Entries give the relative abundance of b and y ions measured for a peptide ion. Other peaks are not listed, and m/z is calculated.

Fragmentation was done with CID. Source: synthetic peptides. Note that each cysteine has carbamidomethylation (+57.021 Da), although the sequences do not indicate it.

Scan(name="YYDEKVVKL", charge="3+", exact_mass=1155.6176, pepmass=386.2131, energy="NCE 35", productMz=np.array([132.102,180.136,229.670,260.197,293.718,327.134,350.153,358.239,359.265,399.687,415.753,442.161,449.221,458.334,497.284,513.269,571.203,586.429,699.298,715.471,798.367,830.498,897.435]), y=np.array([0.061,0.002,0.039,0.081,0.037,0.127,0.210,1.000,0.122,0.009,0.582,0.546,0.002,0.089,0.559,0.057,0.033,0.014,0.023,0.010,0.003,0.001,0.006]), ann=["y1+","y3++","y4++","y2+","y5++","b2+","b5++","y6++","y3+","b6++","y7++","b3+","b7++","y4+","y8++","b8++","b4+","y5+","b5+","y6+","b6+","y7+","b7+"])

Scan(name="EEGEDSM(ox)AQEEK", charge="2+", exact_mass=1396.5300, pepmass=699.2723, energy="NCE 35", productMz=np.array([259.092,276.155,316.114,376.168,405.198,419.684,445.157,477.198,533.257,560.183,570.230,604.294,634.751,647.216,751.329,794.251,838.361,865.288,953.388,993.347,1082.431,1122.389,1139.452,1251.432,1268.495]), y=np.array([0.060,0.196,0.008,0.007,0.541,0.013,0.058,0.016,0.442,0.084,0.292,0.821,0.037,0.115,0.304,0.074,0.657,0.063,1.000,0.135,0.046,0.112,0.342,0.106,0.013]), ann=["b2+","y2+","b3+","y6++","y3+","y7++","b4+","y8++","y4+","b5+","y10++","y5+","y11++","b6+","y6+","b7+","y7+","b8+","y8+","b9+","y9+","b10+","y10+","b11+","y11+"])

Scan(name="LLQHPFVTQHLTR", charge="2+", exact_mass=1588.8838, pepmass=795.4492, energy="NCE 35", productMz=np.array([227.175,276.167,355.234,378.212,389.251,418.245,427.746,492.293,501.280,526.310,549.806,589.346,601.327,618.336,654.368,657.870,682.365,708.393,736.414,738.907,755.416,835.482,854.484,936.530,1001.553,1064.589,1098.605,1201.648,1235.664,1314.732,1363.723,1415.779]), y=np.array([0.004,0.013,0.021,0.001,0.020,0.001,0.002,0.129,0.004,0.036,0.055,0.015,0.004,0.123,0.032,0.013,0.024,0.012,0.026,0.036,0.123,0.048,0.061,0.014,0.069,0.017,1.000,0.015,0.104,0.020,0.008,0.011]), ann=["b2+","y2+","b3+","y6++","y3+","b7++","y7++","b4+","y8++","y4+","y9++","b5+","b10++","y10++","y5+","b11++","y11++","b12++","b6+","y12++","y6+","b7+","y7+","b8+","y8+","b9+","y9+","b10+","y10+","b11+","y11+","b12+"])

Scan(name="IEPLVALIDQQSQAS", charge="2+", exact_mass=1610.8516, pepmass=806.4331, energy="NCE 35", productMz=np.array([243.134,305.146,340.187,392.178,453.271,520.236,552.339,623.376,648.295,736.460,763.322,849.544,876.406,964.571,989.490,1060.527,1092.630,1159.595,1220.688,1272.679,1307.721,1369.732,1435.779]), y=np.array([0.007,0.004,0.007,0.016,0.033,0.031,0.213,0.282,0.041,0.390,0.742,1.000,0.276,0.061,0.313,0.283,0.051,0.063,0.059,0.001,0.018,0.009,0.025]), ann=["b2+","y3+","b3+","y4+","b4+","y5+","b5+","b6+","y6+","b7+","y7+","b8+","y8+","b9+","y9+","y10+","b10+","y11+","b11+","y12+","b12+","y13+","b13+"])

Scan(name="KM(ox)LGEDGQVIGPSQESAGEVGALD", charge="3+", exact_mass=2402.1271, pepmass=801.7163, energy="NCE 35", productMz=np.array([247.129,276.138,288.147,318.166,374.171,375.187,389.222,438.200,446.243,474.256,487.734,544.276,572.787,575.286,603.298,621.313,660.320,690.313,731.357,747.334,793.380,818.389,872.415,875.393,947.432,965.447,974.461,1014.981,1043.491,1075.490,1079.010,1087.545,1135.552,1144.567,1162.522,1259.575,1316.596,1328.651,1429.681,1456.710]), y=np.array([0.023,0.012,0.002,0.009,0.016,0.025,0.018,0.008,0.011,0.055,0.090,0.262,0.075,0.027,0.021,0.016,0.051,0.024,0.044,0.071,0.082,0.024,0.027,0.097,0.020,0.141,0.126,0.158,0.132,0.025,1.000,0.058,0.096,0.024,0.017,0.040,0.257,0.001,0.034,0.004]), ann=["y2+","b2+","b5++","y3+","b7++","y4+","b3+","b8++","b4+","y5+","b9++","b10++","b11++","b5+","y6+","b12++","y7+","b6+","y8+","b7+","b15++","y9+","b17++","b8+","y10+","b19++","b9+","b20++","b21++","y11+","b22++","b10+","b23++","b11+","y12+","y13+","y14+","b13+","y15+","b14+"])

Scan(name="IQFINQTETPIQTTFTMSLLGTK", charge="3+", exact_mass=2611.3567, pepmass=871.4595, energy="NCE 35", productMz=np.array([266.179,305.182,375.215,389.218,418.266,499.273,502.302,531.350,549.797,600.321,616.345,618.382,664.350,720.892,744.404,749.423,769.418,819.942,845.452,850.470,884.464,934.987,974.494,997.539,1056.038,1075.542,1098.586,1112.580,1172.595,1186.114,1199.634,1285.679,1327.693,1413.737,1440.777,1514.785,1537.829,1615.833,1638.877,1863.949,1868.967]), y=np.array([0.007,0.030,0.034,0.475,0.068,0.037,0.318,0.082,0.016,0.523,0.226,0.352,0.168,0.167,0.633,0.391,0.455,0.443,0.518,0.646,0.035,0.289,1.000,0.427,0.144,0.946,0.242,0.196,0.076,0.487,0.237,0.291,0.103,0.115,0.045,0.020,0.047,0.012,0.023,0.009,0.011]), ann=["y5++","y3+","y7++","b3+","y4+","y9++","b4+","y5+","y10++","y11++","b5+","y6+","y12++","y13++","b6+","y7+","y14++","y15++","b7+","y8+","y16++","y17++","b8+","y9+","y19++","b9+","y10+","y20++","b10+","y21++","y11+","b11+","y12+","b12+","y13+","b13+","y14+","b14+","y15+","b16+","y17+"])